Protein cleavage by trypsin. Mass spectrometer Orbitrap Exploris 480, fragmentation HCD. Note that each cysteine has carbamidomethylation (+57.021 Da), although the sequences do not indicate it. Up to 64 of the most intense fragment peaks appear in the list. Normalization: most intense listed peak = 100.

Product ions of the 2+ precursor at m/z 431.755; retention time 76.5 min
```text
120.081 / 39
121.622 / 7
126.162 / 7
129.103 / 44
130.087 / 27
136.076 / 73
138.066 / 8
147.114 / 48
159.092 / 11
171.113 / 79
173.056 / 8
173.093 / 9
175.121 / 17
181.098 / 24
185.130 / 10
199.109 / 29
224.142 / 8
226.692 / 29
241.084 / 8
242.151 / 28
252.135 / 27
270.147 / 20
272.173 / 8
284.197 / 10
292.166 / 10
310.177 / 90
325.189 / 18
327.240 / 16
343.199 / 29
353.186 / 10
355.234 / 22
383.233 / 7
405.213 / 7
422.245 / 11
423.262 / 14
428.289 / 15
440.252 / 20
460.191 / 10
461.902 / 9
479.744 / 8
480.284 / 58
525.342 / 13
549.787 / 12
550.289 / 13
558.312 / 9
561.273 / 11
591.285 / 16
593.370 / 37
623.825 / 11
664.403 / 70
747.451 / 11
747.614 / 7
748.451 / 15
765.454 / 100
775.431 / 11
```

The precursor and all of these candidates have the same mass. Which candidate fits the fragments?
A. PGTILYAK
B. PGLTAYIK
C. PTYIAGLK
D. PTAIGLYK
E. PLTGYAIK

D (PTAIGLYK).

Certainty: 99%
Fragment ions:
- y1 +K, 147.114
- y2 +Y, 310.177
- y3 +L, 423.262
- y4 +G, 480.284
- y5 +I, 593.370
- y6 +A, 664.403
- y7 +T, 765.454
- b2 +PT, 199.109
- b3 +A, 270.147
- b4 +I, 383.233
- b5 +G, 440.252
- y1-H2O, 129.103
- y1-NH3, 130.087
- y2-H2O, 292.166
- y7-H2O, 747.451
- b2-H2O, 181.098
- b3-H2O, 252.135
- b5-H2O, 422.245
- a2, 171.113
- a3, 242.151
- a4, 355.234
- TA internal, 173.093
- AI internal, 185.130
- IGL internal, 284.197
- TAIG internal, 343.199
- imm(Y), 136.076